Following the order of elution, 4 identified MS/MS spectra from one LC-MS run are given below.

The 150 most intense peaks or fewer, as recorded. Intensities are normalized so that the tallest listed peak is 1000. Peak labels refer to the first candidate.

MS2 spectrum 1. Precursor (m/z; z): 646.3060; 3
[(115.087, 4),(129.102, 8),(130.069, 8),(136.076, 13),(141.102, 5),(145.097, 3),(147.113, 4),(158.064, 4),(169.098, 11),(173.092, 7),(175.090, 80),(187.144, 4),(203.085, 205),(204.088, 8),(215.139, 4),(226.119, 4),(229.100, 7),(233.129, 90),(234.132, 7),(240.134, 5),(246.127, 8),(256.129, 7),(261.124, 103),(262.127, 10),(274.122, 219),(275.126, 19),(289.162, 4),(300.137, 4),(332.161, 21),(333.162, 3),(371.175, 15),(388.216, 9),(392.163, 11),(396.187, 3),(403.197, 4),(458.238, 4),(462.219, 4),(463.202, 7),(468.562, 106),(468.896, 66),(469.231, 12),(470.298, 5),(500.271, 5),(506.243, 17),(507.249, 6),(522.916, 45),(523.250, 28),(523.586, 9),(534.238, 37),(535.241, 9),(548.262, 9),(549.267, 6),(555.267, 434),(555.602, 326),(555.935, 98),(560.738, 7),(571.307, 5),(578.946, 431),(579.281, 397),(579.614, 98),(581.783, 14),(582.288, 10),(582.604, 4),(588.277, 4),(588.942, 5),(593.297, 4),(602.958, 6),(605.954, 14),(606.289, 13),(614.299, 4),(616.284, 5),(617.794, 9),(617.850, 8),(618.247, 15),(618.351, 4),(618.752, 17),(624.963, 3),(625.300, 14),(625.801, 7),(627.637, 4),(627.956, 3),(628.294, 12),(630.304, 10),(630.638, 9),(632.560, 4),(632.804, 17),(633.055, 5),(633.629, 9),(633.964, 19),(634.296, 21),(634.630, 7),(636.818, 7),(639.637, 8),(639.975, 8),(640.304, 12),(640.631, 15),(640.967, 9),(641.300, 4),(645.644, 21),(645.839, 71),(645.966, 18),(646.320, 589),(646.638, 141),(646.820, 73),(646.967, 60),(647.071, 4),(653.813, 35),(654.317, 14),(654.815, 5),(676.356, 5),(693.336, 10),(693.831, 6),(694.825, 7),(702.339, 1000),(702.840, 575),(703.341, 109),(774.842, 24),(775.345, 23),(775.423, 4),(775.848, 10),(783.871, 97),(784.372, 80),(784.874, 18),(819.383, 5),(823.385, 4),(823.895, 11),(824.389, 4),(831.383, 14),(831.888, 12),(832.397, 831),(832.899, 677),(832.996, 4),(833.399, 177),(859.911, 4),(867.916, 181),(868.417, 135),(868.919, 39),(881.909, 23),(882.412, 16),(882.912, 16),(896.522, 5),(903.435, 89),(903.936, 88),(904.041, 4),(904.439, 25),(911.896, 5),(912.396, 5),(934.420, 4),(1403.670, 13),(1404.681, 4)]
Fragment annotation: y3 (289.162); y5 (548.262); y6 (676.356); y7 (775.423); y7²⁺ (388.216); y12²⁺ (581.783); y13²⁺ (625.300); y14²⁺ (653.813); y15 (1403.670); y15²⁺ (702.339); y16²⁺ (783.871); y17²⁺ (832.397); y17³⁺ (555.267); y18²⁺ (867.916); y18³⁺ (578.946); y19²⁺ (903.435); b2 (203.085); b3 (274.122); b4 (371.175); b5 (534.238); y15-H2O²⁺ (693.336); y17-H2O²⁺ (823.385); a2 (175.090); a3 (246.127); a5 (506.243); precursor-H2O³⁺ (640.304); precursor-NH3³⁺ (640.631); int(AP-CO) (141.102); int(AP) (169.098); int(PY-CO) (233.129); int(AAP) (240.134); int(PY) (261.124); int(APY) (332.161); int(AAPY) (403.197); Y immonium (136.076); b2 isotope (204.088); int(PY-CO) isotope (234.132); int(PY) isotope (262.127); b3 isotope (275.126); int(APY) isotope (333.162); a5 isotope (507.249); b5 isotope (535.241); y5 isotope (549.267); y17³⁺ isotope (555.602); y17³⁺ 2nd isotope (555.935); y18³⁺ isotope (579.281); y18³⁺ 2nd isotope (579.614); y12²⁺ isotope (582.288); y13²⁺ isotope (625.801); precursor-NH3³⁺ isotope (640.967); precursor-NH3³⁺ 2nd isotope (641.300); y14²⁺ isotope (654.317); y14²⁺ 2nd isotope (654.815); y15-H2O²⁺ isotope (693.831); y15²⁺ isotope (702.840); y15²⁺ 2nd isotope (703.341); y16²⁺ isotope (784.372); y16²⁺ 2nd isotope (784.874); y17²⁺ isotope (832.899); y17²⁺ 2nd isotope (833.399); y18²⁺ isotope (868.417); y18²⁺ 2nd isotope (868.919); y19²⁺ isotope (903.936); y19²⁺ 2nd isotope (904.439); y15 isotope (1404.681)
Interpretation: MAAPYPGSGGGSEVKC[Carbamidomethyl]VGGR
How sure: 90%
Runners-up: nothing close

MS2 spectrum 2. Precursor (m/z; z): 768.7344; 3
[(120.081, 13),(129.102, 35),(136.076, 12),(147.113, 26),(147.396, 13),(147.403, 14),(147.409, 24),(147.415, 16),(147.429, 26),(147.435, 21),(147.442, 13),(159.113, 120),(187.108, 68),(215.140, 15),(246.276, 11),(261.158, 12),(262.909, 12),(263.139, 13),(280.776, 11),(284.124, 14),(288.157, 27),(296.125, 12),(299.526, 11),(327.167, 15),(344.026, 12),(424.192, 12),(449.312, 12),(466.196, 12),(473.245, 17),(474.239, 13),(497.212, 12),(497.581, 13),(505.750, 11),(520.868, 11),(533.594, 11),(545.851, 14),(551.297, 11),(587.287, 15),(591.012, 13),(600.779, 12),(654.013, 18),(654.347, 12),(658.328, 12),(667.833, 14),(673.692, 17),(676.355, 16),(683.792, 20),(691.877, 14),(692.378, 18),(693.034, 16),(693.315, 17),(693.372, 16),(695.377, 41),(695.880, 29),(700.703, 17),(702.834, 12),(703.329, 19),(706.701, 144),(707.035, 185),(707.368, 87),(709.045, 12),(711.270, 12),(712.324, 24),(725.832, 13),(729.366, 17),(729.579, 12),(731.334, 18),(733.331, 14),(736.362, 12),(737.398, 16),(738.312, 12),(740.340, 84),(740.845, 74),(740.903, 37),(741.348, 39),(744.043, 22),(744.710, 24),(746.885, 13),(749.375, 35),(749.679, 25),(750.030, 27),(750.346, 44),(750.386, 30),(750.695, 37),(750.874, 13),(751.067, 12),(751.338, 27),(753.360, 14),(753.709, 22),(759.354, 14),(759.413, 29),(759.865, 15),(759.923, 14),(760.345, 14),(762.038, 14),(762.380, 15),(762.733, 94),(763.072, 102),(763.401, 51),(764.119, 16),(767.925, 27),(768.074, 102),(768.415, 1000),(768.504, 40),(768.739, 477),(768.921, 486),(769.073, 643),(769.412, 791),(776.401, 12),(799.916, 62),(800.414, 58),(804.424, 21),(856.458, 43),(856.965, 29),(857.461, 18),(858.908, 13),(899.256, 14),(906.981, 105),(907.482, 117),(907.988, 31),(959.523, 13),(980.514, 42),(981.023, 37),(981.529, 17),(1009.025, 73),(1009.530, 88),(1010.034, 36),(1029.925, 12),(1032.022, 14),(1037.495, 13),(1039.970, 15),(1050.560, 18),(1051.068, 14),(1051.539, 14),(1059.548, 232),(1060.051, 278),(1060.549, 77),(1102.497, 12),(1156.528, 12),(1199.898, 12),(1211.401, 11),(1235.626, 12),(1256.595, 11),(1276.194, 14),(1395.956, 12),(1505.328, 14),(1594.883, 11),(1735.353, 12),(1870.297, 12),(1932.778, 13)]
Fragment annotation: y1 (147.113); y6 (776.401); y11²⁺ (691.877); y13²⁺ (799.916); y14²⁺ (856.458); y15²⁺ (906.981); y16²⁺ (980.514); y17²⁺ (1009.025); y18²⁺ (1059.548); y18³⁺ (706.701); b2 (187.108); b3 (288.157); y1-H2O (129.102); b4-H2O (327.167); b5-H2O (474.239); a2 (159.113); precursor-H2O³⁺ (762.733); precursor³⁺ (768.739); F immonium (120.081); Y immonium (136.076); y11²⁺ isotope (692.378); y18³⁺ isotope (707.035); y18³⁺ 2nd isotope (707.368); precursor-H2O³⁺ isotope (763.072); precursor-H2O³⁺ 2nd isotope (763.401); precursor³⁺ isotope (769.073); precursor³⁺ 2nd isotope (769.412); y13²⁺ isotope (800.414); y14²⁺ isotope (856.965); y14²⁺ 2nd isotope (857.461); y15²⁺ isotope (907.482); y15²⁺ 2nd isotope (907.988); y16²⁺ isotope (981.023); y16²⁺ 2nd isotope (981.529); y17²⁺ isotope (1009.530); y17²⁺ 2nd isotope (1010.034); y18²⁺ isotope (1060.051); y18²⁺ 2nd isotope (1060.549)
Interpretation: SVTGFTITDEKVHLYHSIEK
How sure: 99%
Runners-up: nothing close

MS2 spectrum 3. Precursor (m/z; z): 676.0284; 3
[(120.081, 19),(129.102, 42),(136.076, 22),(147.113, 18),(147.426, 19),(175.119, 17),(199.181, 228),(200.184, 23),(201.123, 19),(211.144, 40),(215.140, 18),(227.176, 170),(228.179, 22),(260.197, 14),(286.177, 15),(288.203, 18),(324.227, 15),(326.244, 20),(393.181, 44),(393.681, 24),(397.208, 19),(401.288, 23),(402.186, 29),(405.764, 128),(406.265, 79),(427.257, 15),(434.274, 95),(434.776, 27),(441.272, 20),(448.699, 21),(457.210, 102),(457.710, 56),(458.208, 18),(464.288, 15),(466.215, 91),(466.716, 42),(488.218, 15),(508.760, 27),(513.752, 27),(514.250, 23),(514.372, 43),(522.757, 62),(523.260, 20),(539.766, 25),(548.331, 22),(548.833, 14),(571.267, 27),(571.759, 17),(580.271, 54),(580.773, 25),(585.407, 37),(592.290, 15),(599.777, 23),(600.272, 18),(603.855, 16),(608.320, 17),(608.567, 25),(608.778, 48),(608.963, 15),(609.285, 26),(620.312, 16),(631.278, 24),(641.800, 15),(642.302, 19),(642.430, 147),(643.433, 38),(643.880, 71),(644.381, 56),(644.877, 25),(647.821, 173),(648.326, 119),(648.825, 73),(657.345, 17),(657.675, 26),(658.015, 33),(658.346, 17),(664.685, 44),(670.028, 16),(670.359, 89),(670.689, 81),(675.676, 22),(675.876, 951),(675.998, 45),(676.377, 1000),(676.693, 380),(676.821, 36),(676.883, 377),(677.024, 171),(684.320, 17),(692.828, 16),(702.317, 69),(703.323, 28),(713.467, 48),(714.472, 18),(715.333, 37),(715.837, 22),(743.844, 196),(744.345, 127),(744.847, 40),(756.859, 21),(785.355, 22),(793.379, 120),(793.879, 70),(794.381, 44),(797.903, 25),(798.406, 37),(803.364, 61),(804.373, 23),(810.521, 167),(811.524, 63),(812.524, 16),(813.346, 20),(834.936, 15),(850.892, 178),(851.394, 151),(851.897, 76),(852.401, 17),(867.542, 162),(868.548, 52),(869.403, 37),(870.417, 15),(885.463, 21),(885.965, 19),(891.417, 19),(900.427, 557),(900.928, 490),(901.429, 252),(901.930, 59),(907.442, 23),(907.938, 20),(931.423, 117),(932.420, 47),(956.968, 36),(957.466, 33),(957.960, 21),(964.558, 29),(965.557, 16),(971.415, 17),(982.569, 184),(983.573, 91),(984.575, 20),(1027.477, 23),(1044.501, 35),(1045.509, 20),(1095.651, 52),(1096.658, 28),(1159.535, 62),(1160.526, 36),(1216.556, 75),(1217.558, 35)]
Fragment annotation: y1 (175.119); y2 (288.203); y3 (401.288); y4 (514.372); y5 (585.407); y6 (642.430); y7 (713.467); y8 (810.521); y8²⁺ (405.764); y9 (867.542); y9²⁺ (434.274); y10 (982.569); y11 (1095.651); y11²⁺ (548.331); b6 (631.278); b7 (702.317); b8 (803.364); b8²⁺ (402.186); b9 (931.423); b9²⁺ (466.215); b10 (1044.501); b10²⁺ (522.757); b11 (1159.535); b11²⁺ (580.271); b12 (1216.556); b12²⁺ (608.778); b14²⁺ (692.828); b16²⁺ (756.859); y10-H2O (964.558); b8-H2O (785.355); b8-H2O²⁺ (393.181); b9-H2O²⁺ (457.210); b10-NH3 (1027.477); b10-H2O²⁺ (513.752); b11-H2O²⁺ (571.267); b11-NH3²⁺ (571.759); b12-H2O²⁺ (599.777); precursor-H2O³⁺ (670.028); int(LL-CO) (199.181); int(LL) (227.176); int(LL-CO) isotope (200.184); int(LL) isotope (228.179); b8-H2O²⁺ isotope (393.681); y8²⁺ isotope (406.265); y9²⁺ isotope (434.776); b9-H2O²⁺ isotope (457.710); b9-H2O²⁺ 2nd isotope (458.208); b9²⁺ isotope (466.716); b10-H2O²⁺ isotope (514.250); b10²⁺ isotope (523.260); y11²⁺ isotope (548.833); b11²⁺ isotope (580.773); b12²⁺ isotope (609.285); y6 isotope (643.433); b7 isotope (703.323); y7 isotope (714.472); b8 isotope (804.373); y8 isotope (811.524); y8 2nd isotope (812.524); y9 isotope (868.548); b9 isotope (932.420); y10-H2O isotope (965.557); y10 isotope (983.573); y10 2nd isotope (984.575); b10 isotope (1045.509); y11 isotope (1096.658); b12 isotope (1217.558)
Interpretation: ASDRSNATQLDGPAGALLLR
How sure: 99%
Runners-up: nothing close

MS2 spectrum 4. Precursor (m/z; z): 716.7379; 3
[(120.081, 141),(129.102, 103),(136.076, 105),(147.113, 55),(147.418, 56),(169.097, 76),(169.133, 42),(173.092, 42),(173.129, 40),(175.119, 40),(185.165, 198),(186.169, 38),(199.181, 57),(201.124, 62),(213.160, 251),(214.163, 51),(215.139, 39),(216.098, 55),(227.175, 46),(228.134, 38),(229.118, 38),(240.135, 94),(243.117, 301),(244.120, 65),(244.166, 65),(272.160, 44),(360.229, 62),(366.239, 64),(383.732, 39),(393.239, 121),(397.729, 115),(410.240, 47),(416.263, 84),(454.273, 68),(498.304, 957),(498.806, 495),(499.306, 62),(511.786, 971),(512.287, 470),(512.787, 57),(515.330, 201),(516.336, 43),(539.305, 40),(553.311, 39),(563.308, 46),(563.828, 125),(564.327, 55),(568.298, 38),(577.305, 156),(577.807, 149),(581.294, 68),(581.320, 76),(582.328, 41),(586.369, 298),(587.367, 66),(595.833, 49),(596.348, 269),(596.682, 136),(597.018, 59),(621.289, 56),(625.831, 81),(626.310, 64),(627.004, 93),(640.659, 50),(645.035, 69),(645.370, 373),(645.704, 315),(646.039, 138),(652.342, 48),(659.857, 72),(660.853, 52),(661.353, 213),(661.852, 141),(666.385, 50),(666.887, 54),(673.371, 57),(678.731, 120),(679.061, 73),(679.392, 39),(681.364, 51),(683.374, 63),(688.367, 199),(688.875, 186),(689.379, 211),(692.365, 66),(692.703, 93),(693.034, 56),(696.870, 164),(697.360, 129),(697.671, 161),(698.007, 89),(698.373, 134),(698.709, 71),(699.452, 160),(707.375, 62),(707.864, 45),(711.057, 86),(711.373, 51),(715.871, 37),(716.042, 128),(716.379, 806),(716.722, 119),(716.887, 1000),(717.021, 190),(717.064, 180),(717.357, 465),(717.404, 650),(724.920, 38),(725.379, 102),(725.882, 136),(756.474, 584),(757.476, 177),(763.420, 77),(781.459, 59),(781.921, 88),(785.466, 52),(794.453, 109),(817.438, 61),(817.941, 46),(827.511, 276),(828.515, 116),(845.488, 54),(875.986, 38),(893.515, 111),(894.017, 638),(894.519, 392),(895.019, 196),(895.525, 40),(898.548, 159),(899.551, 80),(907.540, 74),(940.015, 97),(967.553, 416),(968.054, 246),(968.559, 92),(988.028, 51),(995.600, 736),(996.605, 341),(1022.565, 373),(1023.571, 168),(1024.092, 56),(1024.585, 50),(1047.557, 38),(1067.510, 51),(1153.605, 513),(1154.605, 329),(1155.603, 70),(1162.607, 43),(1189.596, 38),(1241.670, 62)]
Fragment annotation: y1 (175.119); y3 (416.263); y4 (515.330); y5 (586.369); y6 (699.452); y7 (756.474); y8 (827.511); y9 (898.548); y10 (995.600); y10²⁺ (498.304); y11²⁺ (563.828); y12 (1241.670); b2 (169.097); b5 (553.311); b6 (681.364); b7 (794.453); b7²⁺ (397.729); b8 (907.540); b8²⁺ (454.273); b9 (1022.565); b9²⁺ (511.786); b10 (1153.605); b10²⁺ (577.305); b11²⁺ (625.831); b12²⁺ (661.353); b13²⁺ (696.870); b14²⁺ (725.379); b15²⁺ (781.921); b16²⁺ (817.438); b10-H2O²⁺ (568.298); b12-H2O²⁺ (652.342); precursor-NH3³⁺ (711.057); int(LL-CO) (199.181); int(LD-CO) (201.124); int(LL) (227.175); int(VQ) (228.134); int(LD) (229.118); int(PAA) (240.135); int(PAAGL) (410.240); y10²⁺ isotope (498.806); y10²⁺ 2nd isotope (499.306); b9²⁺ isotope (512.287); b9²⁺ 2nd isotope (512.787); y4 isotope (516.336); y11²⁺ isotope (564.327); b10²⁺ isotope (577.807); y5 isotope (587.367); b12²⁺ isotope (661.852); b14²⁺ isotope (725.882); y7 isotope (757.476); b16²⁺ isotope (817.941); y8 isotope (828.515); y9 isotope (899.551); y10 isotope (996.605); b9 isotope (1023.571); b10 isotope (1154.605); b10 2nd isotope (1155.603)
Interpretation: PARLDQLLDMPAAGLAVQLR
How sure: 99%
Runners-up: nothing close

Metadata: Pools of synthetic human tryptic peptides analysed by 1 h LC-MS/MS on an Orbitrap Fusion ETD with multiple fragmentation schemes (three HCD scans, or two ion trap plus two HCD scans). Sample conditions: run type: standard. The peptide ions were fragmented by HCD. Sample: chemically synthesised peptides.